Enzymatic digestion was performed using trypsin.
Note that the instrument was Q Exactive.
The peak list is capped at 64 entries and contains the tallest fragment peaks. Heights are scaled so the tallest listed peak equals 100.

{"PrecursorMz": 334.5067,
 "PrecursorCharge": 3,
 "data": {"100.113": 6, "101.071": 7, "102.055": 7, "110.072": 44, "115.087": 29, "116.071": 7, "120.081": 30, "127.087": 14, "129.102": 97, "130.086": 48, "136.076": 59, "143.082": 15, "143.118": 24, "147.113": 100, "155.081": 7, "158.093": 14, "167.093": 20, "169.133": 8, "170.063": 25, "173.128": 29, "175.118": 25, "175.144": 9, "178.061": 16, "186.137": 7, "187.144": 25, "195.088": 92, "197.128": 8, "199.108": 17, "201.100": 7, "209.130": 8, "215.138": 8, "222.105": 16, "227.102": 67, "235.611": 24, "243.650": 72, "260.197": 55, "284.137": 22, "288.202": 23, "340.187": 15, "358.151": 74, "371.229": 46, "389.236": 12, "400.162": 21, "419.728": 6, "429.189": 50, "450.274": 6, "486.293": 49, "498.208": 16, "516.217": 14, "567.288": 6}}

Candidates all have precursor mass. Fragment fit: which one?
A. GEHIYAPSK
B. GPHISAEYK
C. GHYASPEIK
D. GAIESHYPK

Option: C; peptide: GHYASPEIK. Tally of matched b and y ions: 1 for A, 2 for B, 9 for C and 1 for D.

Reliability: 99%
Fragment ions: 147.113 is y(1), 260.197 is y(2), 389.236 is y(3), 486.293 is y(4), 243.650 is y(4) 2+, 195.088 is b(2), 358.151 is b(3), 429.189 is b(4), 516.217 is b(5), 129.102 is y(1)-H2O, 130.086 is y(1)-NH3, 371.229 is y(3)-H2O, 498.208 is b(5)-H2O, 167.093 is a(2), 199.108 is int(PE-CO), 227.102 is int(PE), 340.187 is int(PEI), 102.055 is E immonium, 110.072 is H immonium, 136.076 is Y immonium